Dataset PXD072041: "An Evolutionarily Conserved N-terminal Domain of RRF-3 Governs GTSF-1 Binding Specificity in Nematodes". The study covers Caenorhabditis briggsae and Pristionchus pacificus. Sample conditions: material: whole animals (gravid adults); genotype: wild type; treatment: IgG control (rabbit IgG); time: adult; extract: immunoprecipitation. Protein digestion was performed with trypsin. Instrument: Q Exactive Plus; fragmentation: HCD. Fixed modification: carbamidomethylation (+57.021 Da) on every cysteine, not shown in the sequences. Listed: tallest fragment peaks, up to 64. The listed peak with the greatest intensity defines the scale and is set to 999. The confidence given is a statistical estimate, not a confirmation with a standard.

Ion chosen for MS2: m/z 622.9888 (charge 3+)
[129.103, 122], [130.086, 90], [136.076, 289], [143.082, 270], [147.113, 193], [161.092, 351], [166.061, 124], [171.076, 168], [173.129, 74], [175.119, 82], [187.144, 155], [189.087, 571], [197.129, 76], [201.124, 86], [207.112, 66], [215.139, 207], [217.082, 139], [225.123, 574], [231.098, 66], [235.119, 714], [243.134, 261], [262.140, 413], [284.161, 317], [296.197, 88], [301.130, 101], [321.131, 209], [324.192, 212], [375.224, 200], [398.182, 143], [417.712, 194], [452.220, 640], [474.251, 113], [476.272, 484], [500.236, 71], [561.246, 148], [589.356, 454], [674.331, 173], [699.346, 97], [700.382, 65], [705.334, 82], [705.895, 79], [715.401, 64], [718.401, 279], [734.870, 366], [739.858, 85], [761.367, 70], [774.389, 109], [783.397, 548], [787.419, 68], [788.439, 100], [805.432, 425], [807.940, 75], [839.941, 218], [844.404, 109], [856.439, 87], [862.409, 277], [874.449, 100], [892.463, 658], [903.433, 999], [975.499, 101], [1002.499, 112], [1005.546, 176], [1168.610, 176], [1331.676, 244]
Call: STIPHYYLSSEITIDK (confidence 0.99)
Mods: none
Chemical formula: C85H131N19O28
Bond coverage: 14 of 15
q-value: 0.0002
Species: Pristionchus pacificus
Measured neutral mass: 1865.945 Da
Order not fixed by the main ion series: S1-T2
Labelled peaks: 147.113 is y_1 | 262.140 is y_2 | 375.224 is y_3 | 476.272 is y_4 | 589.356 is y_5 | 718.401 is y_6 | 805.432 is y_7 | 892.463 is y_8 | 1005.546 is y_9 | 1168.610 is y_10 | 1331.676 is y_11 | 734.870 is y_12²⁺ | 783.397 is y_13²⁺ | 839.941 is y_14²⁺ | 189.087 is b_2 | 699.346 is b_6 | 862.409 is b_7 | 975.499 is b_8 | 129.103 is y_1-H2O | 130.086 is y_1-NH3 | 700.382 is y_6-H2O | 787.419 is y_7-H2O | 874.449 is y_8-H2O | 774.389 is y_13-H2O²⁺ | 171.076 is b_2-H2O | 284.161 is b_3-H2O | 844.404 is b_7-H2O | 161.092 is a_2 | 173.129 is int(LS-CO) | 187.144 is int(TI-CO) | 197.129 is int(TI-H2O) | 201.124 is int(LS) | 215.139 is int(TI) | 217.082 is int(SE) | 225.123 is int(EI-H2O) | 235.119 is int(PH) | 243.134 is int(EI) | 301.130 is int(HY) | 398.182 is int(PHY) | 561.246 is int(PHYY) | 674.331 is int(PHYYL) | 761.367 is int(PHYYLS) | 136.076 is imm. Y